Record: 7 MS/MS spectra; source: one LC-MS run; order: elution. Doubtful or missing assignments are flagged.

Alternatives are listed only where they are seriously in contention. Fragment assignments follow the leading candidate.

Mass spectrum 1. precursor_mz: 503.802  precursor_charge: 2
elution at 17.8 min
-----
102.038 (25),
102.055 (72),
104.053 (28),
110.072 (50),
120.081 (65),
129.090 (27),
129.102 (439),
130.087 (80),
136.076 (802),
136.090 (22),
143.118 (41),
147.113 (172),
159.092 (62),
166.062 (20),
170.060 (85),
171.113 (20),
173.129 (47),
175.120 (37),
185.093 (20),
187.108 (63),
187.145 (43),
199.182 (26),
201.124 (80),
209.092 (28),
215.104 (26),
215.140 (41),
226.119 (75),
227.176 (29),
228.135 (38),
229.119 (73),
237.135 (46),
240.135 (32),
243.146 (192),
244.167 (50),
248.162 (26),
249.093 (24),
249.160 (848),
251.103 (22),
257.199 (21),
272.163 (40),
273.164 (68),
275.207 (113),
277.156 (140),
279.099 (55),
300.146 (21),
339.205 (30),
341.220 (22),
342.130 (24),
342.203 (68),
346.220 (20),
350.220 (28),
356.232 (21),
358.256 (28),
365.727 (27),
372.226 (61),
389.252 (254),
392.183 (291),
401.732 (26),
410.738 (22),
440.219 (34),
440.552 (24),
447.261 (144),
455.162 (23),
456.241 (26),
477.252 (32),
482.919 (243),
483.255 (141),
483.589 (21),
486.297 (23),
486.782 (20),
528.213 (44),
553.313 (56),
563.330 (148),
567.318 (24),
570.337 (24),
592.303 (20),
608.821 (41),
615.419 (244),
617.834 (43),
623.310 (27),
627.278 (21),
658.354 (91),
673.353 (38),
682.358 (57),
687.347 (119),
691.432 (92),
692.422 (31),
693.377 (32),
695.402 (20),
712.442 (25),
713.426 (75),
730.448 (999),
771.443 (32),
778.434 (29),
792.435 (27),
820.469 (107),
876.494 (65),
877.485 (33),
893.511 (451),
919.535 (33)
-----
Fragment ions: y(1)+ +K 147.113 | y(2)+ +K 275.207 | y(3)+ +N 389.252 | y(5)+ +LI 615.419 | y(6)+ +D 730.448 | y(6)++ 365.727 | y(7)+ +Y 893.511 | y(7)++ 447.261 | b(2)+ +LY 277.156 | b(3)+ +D 392.183 | y(1)-H2O+ 129.102 | y(1)-NH3+ 130.087 | y(2)-H2O+ 257.199 | y(3)-NH3+ 372.226 | y(6)-H2O+ 712.442 | y(6)-NH3+ 713.426 | a(2)+ 249.160 | int. LI-CO 199.182 | int. DL-CO 201.124 | int. LI 227.176 | int. IN 228.135 | int. DL 229.119 | int. NK 243.146 | int. YD-CO 251.103 | int. YD 279.099 | int. LIN 341.220 | int. DLI 342.203 | int. INK 356.232 | immonium Y 136.076
Ranked matches:
1. LYDLINKK, 80%
2. another sequence or form, 20%
Probable co-eluting peptide: M(+15.99)EEWVEKYRPK (3+), giving y(2)+ 244.167 | y(4)+ 563.330 | y(5)+ 691.432 | y(6)+ 820.469 | y(7)+ 919.535

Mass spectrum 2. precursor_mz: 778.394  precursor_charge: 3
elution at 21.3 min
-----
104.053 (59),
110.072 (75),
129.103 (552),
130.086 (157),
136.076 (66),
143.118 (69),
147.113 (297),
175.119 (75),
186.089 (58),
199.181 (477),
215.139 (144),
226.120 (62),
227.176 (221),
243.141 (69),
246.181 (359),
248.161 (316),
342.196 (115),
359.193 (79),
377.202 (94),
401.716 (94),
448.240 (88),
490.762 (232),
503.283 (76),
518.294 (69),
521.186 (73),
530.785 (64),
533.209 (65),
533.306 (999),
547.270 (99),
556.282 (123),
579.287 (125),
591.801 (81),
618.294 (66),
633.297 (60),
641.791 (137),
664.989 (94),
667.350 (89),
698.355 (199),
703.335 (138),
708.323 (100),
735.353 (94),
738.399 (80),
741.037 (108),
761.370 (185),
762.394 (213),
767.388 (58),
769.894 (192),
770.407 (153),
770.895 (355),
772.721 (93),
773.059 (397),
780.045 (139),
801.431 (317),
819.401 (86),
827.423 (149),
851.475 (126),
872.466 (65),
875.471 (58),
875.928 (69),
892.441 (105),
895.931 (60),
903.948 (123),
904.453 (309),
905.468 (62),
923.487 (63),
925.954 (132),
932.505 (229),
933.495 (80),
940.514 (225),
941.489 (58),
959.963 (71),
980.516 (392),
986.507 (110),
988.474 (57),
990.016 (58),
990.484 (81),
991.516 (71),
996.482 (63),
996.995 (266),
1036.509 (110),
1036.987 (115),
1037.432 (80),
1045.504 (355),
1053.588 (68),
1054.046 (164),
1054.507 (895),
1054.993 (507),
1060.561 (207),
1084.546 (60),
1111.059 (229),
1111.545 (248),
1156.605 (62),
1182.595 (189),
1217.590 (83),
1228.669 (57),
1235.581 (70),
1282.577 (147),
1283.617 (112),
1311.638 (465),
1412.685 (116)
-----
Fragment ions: y(1)+ +K 147.113 | y(4)+ +NKE 518.294 | y(6)+ +PW 801.431 | y(7)+ +A 872.466 | y(8)+ +N 986.507 | y(10)+ +GL 1156.605 | y(18)++ 903.948 | y(20)++ +GQ 996.482 | b(2)+ +IL 227.176 | b(8)+ 698.355 | y(1)-H2O+ 129.103 | y(1)-NH3+ 130.086 | y(21)-NH3++ 1045.504 | a(2)+ 199.181 | precursor-NH3+++ 772.721 | immonium H 110.072
Ranked matches:
1. ILDGQGGGHAEAAGLNAPWNKEK, 90%

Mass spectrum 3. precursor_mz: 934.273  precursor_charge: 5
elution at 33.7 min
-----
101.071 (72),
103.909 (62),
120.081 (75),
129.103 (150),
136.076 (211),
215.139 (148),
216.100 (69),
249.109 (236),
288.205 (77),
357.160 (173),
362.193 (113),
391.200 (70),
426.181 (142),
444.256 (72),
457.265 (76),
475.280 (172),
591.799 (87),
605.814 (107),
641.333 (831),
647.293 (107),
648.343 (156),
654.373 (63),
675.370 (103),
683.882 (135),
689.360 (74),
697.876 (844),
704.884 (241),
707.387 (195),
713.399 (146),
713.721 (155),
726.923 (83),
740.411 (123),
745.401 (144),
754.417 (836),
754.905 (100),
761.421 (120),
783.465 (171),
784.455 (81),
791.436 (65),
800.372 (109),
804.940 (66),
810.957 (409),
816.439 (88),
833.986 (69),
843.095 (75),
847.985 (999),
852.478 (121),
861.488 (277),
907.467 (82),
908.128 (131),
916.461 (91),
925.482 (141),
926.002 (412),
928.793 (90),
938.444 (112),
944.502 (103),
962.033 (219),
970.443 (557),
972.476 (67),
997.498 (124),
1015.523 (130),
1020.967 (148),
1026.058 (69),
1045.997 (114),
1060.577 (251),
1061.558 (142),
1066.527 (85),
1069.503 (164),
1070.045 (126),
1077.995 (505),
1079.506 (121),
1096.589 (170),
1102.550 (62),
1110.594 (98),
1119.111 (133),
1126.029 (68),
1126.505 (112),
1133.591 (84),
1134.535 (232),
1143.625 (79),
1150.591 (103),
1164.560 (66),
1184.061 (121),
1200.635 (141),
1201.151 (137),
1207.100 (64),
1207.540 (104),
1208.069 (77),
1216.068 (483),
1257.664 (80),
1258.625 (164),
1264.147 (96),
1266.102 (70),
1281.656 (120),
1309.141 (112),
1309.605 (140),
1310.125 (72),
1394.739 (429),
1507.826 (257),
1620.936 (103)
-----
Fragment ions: -
Ranked matches: not identified
Several fragments fit a peptide of similar m/z: VTSRPGQDGVVNAILLTE (2+), giving y(2)+ 249.109 | y(3)+ 362.193 | b(4)+ 444.256 | y(4)+ 475.280 | y(11)+ 1143.625 | b(13)+ 1281.656 | b(14)+ 1394.739 | b(15)+ 1507.826

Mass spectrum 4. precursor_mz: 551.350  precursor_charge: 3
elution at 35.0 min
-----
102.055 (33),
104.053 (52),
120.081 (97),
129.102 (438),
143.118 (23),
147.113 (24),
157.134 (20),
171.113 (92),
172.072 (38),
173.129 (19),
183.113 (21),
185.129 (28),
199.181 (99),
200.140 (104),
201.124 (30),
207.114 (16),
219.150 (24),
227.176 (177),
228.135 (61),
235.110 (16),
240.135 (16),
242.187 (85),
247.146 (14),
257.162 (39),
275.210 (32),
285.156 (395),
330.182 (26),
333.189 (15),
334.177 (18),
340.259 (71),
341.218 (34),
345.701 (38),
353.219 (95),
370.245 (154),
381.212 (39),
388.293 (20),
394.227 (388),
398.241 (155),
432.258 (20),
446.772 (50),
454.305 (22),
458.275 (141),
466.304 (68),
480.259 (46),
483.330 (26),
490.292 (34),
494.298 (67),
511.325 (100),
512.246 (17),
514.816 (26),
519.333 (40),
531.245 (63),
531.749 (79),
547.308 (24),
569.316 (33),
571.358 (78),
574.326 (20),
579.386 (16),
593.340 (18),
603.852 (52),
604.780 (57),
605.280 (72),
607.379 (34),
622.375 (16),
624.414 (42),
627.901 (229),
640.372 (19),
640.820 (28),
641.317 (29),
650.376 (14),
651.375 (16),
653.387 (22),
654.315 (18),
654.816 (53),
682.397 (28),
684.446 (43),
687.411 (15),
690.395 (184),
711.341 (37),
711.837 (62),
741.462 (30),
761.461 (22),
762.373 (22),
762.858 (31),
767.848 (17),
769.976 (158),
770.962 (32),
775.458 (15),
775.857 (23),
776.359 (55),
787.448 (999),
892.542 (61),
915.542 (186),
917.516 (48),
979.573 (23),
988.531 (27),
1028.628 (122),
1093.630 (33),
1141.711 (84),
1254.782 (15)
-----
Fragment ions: -
Ranked matches: no peptide assigned

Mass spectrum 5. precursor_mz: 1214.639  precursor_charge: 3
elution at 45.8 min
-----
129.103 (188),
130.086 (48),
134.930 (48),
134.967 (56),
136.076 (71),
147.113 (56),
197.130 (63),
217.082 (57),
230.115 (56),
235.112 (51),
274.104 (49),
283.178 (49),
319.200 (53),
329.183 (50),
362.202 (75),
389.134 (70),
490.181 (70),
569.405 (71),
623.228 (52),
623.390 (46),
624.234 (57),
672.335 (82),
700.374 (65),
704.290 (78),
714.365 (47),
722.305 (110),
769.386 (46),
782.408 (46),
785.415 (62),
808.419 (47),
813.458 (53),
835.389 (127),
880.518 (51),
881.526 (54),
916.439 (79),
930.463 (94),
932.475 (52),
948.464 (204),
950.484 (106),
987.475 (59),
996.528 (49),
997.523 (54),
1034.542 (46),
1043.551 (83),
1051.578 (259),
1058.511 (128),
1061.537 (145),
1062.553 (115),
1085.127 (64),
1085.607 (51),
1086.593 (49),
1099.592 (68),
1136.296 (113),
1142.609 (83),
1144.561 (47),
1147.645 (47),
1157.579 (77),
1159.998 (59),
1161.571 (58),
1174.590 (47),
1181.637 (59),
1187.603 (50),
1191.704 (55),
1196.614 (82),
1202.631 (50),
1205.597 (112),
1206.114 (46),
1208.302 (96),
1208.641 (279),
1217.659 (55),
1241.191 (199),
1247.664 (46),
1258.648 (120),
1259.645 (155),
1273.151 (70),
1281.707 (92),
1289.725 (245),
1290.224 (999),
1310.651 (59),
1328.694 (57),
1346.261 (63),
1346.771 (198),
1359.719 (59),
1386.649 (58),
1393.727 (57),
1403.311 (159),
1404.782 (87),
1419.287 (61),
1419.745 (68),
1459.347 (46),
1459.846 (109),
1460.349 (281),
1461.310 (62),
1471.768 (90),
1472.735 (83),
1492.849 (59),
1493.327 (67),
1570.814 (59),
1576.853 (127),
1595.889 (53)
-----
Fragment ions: y(1)+ +K 147.113 | y(4)+ +GTG 362.202 | y(13)+ 1359.719 | y(20)++ 1086.593 | y(23)++ +PIV 1241.191 | y(26)++ +ENI 1419.287 | y(29)++ +PAF 1576.853 | y(32)+++ +SGE 1142.609 | b(2)+ +SE 217.082 | b(5)+ +SGE 490.181 | y(1)-H2O+ 129.103 | y(1)-NH3+ 130.086 | y(11)-H2O+ 1099.592 | y(25)-NH3++ 1346.261 | precursor-H2O+++ 1208.641 | y(25)-NH3++ isotope 1346.771
Ranked matches:
1. SESGEPAFENIPIVKLAEDQKLELETEALVGTGK, 60%
2. another sequence or form, 40%
Probable co-eluting peptide: YASEGDVLLIPGKVLGAGSLKVNVTVAAFSFSETAK (3+), giving y(3)+ 319.200 | b(6)+ 623.228 | b(8)+ 835.389 | y(8)+ 916.439 | b(9)+ 948.464 | y(9)+ 987.475 | y(10)+ 1058.511 | y(11)+ 1157.579 | y(15)+ 1570.814

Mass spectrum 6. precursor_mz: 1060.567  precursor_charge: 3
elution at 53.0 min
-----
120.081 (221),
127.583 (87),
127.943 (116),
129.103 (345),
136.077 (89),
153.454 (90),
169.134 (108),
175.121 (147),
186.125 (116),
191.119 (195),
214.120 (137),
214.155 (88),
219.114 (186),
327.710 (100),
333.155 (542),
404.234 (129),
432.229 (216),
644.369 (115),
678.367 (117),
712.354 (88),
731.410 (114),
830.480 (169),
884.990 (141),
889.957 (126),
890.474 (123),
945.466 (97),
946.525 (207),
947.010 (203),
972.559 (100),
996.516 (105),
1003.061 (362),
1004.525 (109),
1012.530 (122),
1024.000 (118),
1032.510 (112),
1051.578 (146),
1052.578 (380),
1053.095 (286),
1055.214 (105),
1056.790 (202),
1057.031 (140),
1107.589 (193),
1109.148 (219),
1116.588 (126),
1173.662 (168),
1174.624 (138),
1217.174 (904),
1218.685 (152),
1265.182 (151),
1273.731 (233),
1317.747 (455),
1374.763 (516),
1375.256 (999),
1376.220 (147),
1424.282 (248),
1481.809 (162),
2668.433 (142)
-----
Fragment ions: y(1)+ +R 175.121 | y(16)++ 889.957 | y(17)++ +I 946.525 | y(18)++ +L 1003.061 | y(19)++ +V 1052.578 | y(20)++ +L 1109.148 | y(21)++ +E 1173.662 | y(22)++ +S 1217.174 | y(23)++ +I 1273.731 | y(25)++ +DS 1374.763 | y(26)++ +V 1424.282 | b(2)+ +AF 219.114 | b(3)+ +N 333.155 | b(4)+ +V 432.229 | y(23)-NH3++ 1265.182 | a(2)+ 191.119 | a(4)+ 404.234 | immonium F 120.081 | y(25)++ isotope 1375.256
Ranked matches:
1. AFNVDSISELVLINETAKEMGKIANVAFR, 90%

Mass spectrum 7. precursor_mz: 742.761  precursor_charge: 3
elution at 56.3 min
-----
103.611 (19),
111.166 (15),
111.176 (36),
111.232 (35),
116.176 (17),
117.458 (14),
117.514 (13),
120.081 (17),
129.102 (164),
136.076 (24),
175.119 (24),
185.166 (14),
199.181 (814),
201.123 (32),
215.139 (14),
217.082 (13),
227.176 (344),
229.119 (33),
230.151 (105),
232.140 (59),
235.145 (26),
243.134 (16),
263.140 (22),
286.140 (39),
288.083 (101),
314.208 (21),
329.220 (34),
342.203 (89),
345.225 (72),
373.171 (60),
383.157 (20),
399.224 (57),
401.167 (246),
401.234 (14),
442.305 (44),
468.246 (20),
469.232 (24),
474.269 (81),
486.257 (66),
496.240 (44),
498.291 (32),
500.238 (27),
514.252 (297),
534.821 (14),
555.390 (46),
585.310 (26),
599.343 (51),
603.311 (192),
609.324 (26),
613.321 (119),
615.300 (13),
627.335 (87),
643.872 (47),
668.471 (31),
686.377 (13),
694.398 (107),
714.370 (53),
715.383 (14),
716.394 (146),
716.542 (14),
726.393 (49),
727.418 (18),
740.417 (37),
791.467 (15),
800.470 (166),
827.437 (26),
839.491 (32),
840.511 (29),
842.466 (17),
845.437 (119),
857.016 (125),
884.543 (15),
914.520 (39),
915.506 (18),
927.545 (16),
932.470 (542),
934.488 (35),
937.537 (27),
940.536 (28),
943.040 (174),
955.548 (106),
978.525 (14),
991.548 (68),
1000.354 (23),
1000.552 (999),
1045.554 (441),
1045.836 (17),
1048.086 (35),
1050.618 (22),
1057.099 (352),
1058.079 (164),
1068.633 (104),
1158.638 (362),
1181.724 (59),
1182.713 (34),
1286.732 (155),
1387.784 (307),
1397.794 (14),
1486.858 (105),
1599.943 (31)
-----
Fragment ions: -
Ranked matches: unknown

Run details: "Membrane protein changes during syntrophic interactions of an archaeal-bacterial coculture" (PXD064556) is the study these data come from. The study's record names Nitratidesulfovibrio vulgaris str. Hildenborough and Methanococcus maripaludis S2. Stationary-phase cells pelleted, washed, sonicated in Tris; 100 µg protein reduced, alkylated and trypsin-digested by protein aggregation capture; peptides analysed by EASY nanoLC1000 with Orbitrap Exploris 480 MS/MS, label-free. Peptides were generated by digestion with trypsin. Run on Orbitrap Exploris 480, fragmented with HCD.